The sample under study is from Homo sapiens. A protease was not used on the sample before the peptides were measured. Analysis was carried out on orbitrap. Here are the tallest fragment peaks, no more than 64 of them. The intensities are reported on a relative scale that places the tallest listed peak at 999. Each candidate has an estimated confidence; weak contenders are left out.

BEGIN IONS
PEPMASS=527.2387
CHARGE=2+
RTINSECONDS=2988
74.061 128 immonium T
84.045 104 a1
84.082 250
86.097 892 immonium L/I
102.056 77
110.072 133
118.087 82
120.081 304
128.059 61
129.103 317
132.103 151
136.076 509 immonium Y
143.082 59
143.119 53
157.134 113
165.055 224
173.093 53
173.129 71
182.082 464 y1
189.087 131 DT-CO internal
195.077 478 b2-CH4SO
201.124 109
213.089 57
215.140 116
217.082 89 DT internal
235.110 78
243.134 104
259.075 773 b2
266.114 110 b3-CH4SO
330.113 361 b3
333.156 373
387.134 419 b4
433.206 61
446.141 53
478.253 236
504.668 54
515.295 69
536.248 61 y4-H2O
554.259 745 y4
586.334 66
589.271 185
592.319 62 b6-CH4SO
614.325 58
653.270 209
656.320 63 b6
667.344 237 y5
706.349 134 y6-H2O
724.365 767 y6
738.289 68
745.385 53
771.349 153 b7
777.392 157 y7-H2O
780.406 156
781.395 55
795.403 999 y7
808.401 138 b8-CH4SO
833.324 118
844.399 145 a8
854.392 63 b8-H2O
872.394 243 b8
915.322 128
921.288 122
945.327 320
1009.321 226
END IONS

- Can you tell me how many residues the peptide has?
  Peptide length = 9 residues.

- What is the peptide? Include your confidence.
  (pyro)-QM(ox)AGLRDTY (99%)